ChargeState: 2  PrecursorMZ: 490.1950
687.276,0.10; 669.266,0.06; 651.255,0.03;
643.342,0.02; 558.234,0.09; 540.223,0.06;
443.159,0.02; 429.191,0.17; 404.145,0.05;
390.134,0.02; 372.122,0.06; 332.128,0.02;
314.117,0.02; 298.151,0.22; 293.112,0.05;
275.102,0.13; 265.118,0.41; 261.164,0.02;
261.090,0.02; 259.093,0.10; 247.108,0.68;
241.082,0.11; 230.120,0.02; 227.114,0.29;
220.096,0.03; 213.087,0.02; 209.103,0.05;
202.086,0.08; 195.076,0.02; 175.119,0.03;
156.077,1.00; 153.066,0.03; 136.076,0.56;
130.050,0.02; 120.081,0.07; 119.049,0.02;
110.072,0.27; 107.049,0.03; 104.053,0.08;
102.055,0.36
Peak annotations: 156.08 -> y1, 227.11 -> y2, 298.15 -> y3, 429.19 -> y4, 558.23 -> y5, 687.28 -> y6, 293.11 -> b2, 209.10 -> y2-H2O, 540.22 -> y5-H2O, 669.27 -> y6-H2O, 275.10 -> b2-H2O, 404.15 -> b3-H2O, 102.06 -> a1, 265.12 -> a2, 241.08 -> int EE-H2O, 259.09 -> int EE, 261.09 -> int EM, 314.12 -> int EMA-H2O, 332.13 -> int EMA, 372.12 -> int EEM-H2O, 390.13 -> int EEM, 104.05 -> imm(M), 110.07 -> imm(H), 136.08 -> imm(Y)
Putative peptide: EYEEMAAH
Reliability: secure
Precursor mass error: +0.2 ppm; Share of listed intensity explained: 79%; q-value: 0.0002

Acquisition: Digestion was done with trypsin. Peptides were fragmented with HCD and the spectra were recorded on Q Exactive HF.